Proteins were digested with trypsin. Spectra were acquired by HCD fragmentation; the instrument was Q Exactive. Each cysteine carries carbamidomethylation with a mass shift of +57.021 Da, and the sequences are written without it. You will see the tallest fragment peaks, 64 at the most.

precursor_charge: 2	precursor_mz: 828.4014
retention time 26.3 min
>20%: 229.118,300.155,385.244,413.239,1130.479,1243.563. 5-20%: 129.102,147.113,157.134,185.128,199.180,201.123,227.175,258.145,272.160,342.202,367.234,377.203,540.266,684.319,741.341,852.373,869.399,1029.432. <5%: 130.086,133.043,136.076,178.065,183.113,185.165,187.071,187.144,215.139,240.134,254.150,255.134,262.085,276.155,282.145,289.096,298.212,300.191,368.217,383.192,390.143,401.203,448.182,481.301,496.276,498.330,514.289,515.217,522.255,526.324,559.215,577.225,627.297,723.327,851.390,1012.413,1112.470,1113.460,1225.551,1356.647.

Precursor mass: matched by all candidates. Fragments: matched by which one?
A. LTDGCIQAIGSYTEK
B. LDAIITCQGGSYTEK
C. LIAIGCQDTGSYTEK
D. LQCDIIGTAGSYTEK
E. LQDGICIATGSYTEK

The answer is B. Matched b and y ions stand at 7 for A, 17 for B, 8 for C, 6 for D and 6 for E.

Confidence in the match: 0.99
Ions assigned: y1-H2O at 129.102, y1-NH3 at 130.086, imm C(cam) at 133.043, imm Y at 136.076, y1 at 147.113, internal AI-CO at 157.134, internal AI at 185.128, internal DA at 187.071, internal IT-CO at 187.144, internal II-CO at 199.180, a2 at 201.123, internal IT at 215.139, internal II at 227.175, b2 at 229.118, y2-H2O at 258.145, internal TC at 262.085, a3 at 272.160, y2 at 276.155, b3-H2O at 282.145, internal CQ at 289.096, internal AII at 298.212, b3 at 300.155, y3 at 377.203, a4 at 385.244, internal TCQ at 390.143, b4 at 413.239, a5 at 498.330, y9++ at 515.217, y4-H2O at 522.255, b5 at 526.324, y4 at 540.266, y5 at 627.297, y6 at 684.319, y7-H2O at 723.327, y7 at 741.341, y8-H2O at 851.390, y8-NH3 at 852.373, y8 at 869.399, y9-NH3 at 1012.413, y9 at 1029.432, y10-H2O at 1112.470, y10-NH3 at 1113.460, y10 at 1130.479, y11-H2O at 1225.551, y11 at 1243.563, y12 at 1356.647